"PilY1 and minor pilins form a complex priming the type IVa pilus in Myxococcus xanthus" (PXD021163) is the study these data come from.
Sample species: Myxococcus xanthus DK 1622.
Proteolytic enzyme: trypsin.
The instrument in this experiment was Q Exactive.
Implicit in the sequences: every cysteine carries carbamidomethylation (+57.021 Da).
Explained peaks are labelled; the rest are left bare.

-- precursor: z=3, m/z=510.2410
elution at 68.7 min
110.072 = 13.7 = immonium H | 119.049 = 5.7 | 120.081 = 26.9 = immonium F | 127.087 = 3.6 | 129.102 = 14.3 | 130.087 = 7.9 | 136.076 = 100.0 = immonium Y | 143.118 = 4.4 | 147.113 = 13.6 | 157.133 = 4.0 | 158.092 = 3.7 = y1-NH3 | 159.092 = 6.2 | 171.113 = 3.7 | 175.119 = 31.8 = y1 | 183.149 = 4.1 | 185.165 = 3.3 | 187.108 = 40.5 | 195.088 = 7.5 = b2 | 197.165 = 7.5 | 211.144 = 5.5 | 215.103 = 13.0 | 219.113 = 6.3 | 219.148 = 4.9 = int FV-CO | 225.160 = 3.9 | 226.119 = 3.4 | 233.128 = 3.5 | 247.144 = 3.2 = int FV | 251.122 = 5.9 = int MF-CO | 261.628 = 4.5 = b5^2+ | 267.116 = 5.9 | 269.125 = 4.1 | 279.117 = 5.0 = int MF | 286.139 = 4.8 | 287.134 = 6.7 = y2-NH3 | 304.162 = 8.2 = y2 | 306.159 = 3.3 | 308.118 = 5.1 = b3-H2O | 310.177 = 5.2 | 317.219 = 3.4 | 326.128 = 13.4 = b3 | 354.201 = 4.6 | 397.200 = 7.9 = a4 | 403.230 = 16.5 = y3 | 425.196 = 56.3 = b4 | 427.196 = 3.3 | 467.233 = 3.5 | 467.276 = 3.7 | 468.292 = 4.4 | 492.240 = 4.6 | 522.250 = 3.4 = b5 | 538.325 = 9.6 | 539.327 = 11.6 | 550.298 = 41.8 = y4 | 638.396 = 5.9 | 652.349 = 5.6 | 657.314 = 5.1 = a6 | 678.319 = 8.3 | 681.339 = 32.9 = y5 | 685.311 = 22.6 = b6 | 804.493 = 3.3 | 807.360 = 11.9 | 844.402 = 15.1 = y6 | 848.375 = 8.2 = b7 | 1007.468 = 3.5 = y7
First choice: HGMVPYYMFVER (very strong, 99%)
Modified residues: none; Molecular formula: C71H101N17O17S2; Precursor error: +0.6 ppm; Share of listed intensity explained: 63%; Bonds covered: 10 of 11; From protein: Radical SAM core domain-containing protein (MXAN_6263, Q1CYY1); Organism: Myxococcus xanthus